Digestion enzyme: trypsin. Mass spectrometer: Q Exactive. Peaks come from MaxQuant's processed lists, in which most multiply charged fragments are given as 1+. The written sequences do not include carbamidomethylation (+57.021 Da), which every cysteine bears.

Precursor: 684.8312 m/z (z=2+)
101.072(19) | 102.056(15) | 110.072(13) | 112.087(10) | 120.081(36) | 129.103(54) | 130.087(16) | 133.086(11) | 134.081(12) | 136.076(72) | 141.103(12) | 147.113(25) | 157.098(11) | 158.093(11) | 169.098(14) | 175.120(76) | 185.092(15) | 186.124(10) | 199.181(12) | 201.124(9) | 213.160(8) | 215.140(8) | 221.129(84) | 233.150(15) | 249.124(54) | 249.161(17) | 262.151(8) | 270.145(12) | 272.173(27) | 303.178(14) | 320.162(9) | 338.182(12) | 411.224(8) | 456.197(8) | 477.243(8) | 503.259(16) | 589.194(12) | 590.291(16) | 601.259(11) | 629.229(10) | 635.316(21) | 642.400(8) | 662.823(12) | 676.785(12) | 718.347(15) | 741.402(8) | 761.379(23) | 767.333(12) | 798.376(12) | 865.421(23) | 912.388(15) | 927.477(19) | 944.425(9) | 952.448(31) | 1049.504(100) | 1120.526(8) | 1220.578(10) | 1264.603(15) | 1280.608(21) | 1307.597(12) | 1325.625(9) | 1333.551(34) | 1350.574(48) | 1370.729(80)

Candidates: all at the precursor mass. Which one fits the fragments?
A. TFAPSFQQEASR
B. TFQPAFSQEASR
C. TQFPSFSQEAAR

A: TFAPSFQQEASR.

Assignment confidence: 99%
Assignments: immonium Q at 101.072, immonium E at 102.056, immonium R-NH3 at 112.087, immonium F at 120.081, y1-NH3+ at 158.093, y1+ at 175.120, a2+ at 221.129, b2+ at 249.124, y2+ at 262.151, b3+ at 320.162, y5+ at 590.291, y6+ at 718.347, y7+ at 865.421, y8+ at 952.448, y9+ at 1049.504